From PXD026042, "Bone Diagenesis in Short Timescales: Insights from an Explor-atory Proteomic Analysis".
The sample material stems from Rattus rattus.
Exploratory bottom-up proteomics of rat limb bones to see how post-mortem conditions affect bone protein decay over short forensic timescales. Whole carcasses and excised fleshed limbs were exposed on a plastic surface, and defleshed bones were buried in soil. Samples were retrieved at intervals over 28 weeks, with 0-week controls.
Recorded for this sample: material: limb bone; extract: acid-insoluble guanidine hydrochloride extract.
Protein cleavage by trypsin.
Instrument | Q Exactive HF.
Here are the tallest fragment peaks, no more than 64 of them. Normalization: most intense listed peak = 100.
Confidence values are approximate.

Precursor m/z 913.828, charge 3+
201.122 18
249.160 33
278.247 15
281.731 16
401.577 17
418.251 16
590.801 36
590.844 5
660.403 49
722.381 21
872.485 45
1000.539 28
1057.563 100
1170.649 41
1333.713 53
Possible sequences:
1. SPGPNVAVNTKDIIYIGGAPDVATLTR (90%)
PTMs: none
Formula: C121H199N33O39
Theoretical neutral mass: 2738.4603 Da
Share of listed intensity explained: 76%
Cleavages seen: 8 of 26
Neutral mass: 2738.462 Da
Peak labels:
ion	m/z
b_12++	590.801
y_6	660.403
b_8	722.381
y_8	872.485
y_10	1000.539
y_11	1057.563
y_12	1170.649
y_13	1333.713